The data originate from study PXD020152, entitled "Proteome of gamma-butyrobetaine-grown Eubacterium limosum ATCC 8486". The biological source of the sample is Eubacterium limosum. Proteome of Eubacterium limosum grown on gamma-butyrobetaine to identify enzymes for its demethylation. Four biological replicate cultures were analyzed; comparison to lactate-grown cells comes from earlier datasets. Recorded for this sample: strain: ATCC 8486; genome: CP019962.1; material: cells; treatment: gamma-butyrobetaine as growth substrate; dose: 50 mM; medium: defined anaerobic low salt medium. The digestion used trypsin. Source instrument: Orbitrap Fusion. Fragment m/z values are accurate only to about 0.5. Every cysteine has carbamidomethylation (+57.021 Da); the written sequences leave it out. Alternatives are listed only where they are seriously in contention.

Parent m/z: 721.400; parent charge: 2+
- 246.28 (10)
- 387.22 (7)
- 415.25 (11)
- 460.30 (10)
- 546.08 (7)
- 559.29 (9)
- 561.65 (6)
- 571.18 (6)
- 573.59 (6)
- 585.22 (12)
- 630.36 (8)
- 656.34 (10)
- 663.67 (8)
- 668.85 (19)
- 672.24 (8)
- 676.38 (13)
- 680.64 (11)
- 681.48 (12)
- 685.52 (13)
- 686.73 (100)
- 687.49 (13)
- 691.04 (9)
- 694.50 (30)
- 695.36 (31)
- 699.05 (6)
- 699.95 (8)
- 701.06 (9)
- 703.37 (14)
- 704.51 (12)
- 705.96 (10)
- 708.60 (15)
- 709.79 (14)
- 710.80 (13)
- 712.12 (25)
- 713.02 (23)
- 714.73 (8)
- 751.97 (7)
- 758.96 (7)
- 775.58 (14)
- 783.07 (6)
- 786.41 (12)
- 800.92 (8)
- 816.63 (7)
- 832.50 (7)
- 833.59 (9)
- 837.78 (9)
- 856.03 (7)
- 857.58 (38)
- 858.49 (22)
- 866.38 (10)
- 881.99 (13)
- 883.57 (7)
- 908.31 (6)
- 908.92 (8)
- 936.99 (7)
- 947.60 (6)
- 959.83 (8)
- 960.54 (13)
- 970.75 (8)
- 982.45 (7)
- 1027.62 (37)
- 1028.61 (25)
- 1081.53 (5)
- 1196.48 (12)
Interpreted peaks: 246.28 y2 +VK, 460.30 y4 +VD, 559.29 y5 +V, 672.24 y6 +L, 786.41 y7 +N, 857.58 y8 +A, 1027.62 y10 +GI, 415.25 b4, 585.22 b6 +GI, 656.34 b7 +A, 883.57 b9 +NL, 982.45 b10 +V, 1081.53 b11 +V, 1196.48 b12 +D, 866.38 b9-NH3, 387.22 a4, 858.49 y8 iso1, 1028.61 y10 iso1
Sequence: AN(deam)DIGIANLVVDVK (good)
PTMs: deamidation on N2
Calculated monoisotopic mass: 1440.7824 Da
Share of listed intensity explained: 30%
Bond coverage: 8 of 13
Precursor neutral mass: 1440.785 Da
Stretches of unproven order: A1-I4, G5-I6, V13-K14